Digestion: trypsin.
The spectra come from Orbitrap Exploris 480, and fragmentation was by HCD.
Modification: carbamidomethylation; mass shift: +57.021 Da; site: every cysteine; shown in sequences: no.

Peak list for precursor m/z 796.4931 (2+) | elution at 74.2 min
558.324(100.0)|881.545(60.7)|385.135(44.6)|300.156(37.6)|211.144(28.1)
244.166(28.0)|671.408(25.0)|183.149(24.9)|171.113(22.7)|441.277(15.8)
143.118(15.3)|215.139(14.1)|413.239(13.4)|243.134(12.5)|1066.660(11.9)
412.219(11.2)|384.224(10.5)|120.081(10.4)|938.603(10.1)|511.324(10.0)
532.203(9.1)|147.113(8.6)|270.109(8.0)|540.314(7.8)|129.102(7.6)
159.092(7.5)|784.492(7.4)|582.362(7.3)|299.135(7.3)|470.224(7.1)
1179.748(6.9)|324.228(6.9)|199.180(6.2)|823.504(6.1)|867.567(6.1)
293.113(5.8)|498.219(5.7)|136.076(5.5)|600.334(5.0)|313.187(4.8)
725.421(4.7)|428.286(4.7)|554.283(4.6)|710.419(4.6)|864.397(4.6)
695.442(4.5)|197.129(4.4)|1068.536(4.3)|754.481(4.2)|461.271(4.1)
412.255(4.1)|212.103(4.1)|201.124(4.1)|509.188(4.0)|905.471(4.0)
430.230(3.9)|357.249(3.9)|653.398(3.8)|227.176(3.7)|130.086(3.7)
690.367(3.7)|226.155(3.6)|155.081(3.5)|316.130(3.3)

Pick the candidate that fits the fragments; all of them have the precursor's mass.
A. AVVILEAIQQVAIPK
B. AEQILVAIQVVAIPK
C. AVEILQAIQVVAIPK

Answer: C
The number of matched b and y ions is 5 for A, 8 for B and 13 for C.

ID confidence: very strong
Peak labels:
y1 +K: 147.113
y2 +P: 244.166
y3 +I: 357.249
y4 +A: 428.286
y7 +QVV: 754.481
y8 +I: 867.567
y9 +A: 938.603
y10 +Q: 1066.660
y11 +L: 1179.748
b2 +AV: 171.113
b3 +E: 300.156
b4 +I: 413.239
b7 +LQA: 725.421
y1-H2O: 129.102
y1-NH3: 130.086
y2-H2O: 226.155
a2: 143.118
internal LQA: 313.187
internal AIQV: 412.255
Likely co-fragmented peptide: ELLSEYEFPGDDIPIIPGSGLK, 3+, precursor 797.08. Ions: b2 243.134, y5 461.271, y6 558.324, y7 671.408, y8 784.492, b7 864.397, y9 881.545